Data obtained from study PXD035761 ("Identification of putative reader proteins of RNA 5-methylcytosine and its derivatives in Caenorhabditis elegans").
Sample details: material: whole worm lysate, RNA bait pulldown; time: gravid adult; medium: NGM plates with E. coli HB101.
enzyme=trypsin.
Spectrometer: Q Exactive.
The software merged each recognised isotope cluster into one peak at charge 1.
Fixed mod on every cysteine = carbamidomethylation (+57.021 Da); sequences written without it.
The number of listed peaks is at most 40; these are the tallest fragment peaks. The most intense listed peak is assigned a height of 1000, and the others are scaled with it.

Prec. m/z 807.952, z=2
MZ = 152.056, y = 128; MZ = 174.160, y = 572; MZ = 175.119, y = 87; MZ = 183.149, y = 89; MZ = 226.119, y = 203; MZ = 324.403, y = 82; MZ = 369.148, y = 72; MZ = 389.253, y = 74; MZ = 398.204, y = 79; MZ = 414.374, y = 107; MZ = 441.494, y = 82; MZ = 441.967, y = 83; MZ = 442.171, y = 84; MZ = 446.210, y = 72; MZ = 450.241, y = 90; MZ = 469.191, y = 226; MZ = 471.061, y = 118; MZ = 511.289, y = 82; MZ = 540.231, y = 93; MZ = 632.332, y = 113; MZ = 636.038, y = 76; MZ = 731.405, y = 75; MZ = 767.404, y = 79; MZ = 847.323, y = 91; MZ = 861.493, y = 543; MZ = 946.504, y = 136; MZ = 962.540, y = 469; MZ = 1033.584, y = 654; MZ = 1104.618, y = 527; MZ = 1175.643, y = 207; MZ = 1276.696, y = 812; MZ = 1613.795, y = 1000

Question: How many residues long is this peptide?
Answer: A total of 15 residues.

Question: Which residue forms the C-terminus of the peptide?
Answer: The residue is arginine (R).

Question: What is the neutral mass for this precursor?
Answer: Taking the proton mass 1.00728 off the m/z and then multiplying by 2 gives 1613.889 Da.

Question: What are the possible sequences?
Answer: LPQTAAATGQILFQR
Certainty: very high

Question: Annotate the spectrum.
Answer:
175.119  y1
183.149  a2
226.119  internal PQ
398.204  internal PQTA
450.241  y3
511.289  b5
861.493  y7
962.540  y8
1033.584  y9
1104.618  y10
1175.643  y11
1276.696  y12

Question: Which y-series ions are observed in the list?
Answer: y1, y3, y7, y8, y9, y10, y11 and y12.